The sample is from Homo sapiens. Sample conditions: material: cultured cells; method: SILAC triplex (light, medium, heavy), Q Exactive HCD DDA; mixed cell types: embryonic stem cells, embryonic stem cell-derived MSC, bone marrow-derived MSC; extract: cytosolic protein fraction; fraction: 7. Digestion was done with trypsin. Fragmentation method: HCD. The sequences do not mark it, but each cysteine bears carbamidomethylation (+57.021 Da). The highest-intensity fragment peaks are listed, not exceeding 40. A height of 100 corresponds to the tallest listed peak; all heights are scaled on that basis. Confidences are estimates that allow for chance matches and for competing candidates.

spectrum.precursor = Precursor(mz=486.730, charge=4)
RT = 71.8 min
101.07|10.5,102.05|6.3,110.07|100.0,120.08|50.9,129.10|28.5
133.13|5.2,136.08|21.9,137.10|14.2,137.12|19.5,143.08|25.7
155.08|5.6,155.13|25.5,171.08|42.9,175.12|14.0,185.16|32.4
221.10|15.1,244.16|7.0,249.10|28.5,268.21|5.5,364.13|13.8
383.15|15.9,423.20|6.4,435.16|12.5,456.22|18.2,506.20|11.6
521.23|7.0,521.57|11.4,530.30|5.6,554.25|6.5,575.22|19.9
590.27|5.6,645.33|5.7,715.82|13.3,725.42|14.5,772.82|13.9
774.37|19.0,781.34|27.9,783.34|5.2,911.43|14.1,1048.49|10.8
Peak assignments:
ion	m/z
y1	175.12
y4	530.30
y5	645.33
y6	774.37
y7	911.43
y7 2+	456.22
y8	1048.49
y9 2+	590.27
y11 2+	715.82
y12 2+	781.34
y12 3+	521.23
y13 3+	554.25
b1	171.08
y12-NH3 2+	772.82
a1	143.08
MNH internal	383.15
immonium Q	101.07
immonium E	102.05
immonium H	110.07
y12 3+ isotope	521.57
Hits:
1. [Acetyl]-QLVMNHMHHEDQQVR, probability 0.99
PTMs: acetylation on the N-terminus; Monoisotopic mass: 1942.8890 Da; Share of listed intensity explained: 52%; Bonds covered: 11 of 14; Protein match: V-type proton ATPase subunit H (ATP6V1H, Q9UI12); Residues: 435-449; Neutral mass: 1942.891 Da; Residues whose order the peaks leave open: N5-H6, Q12-V14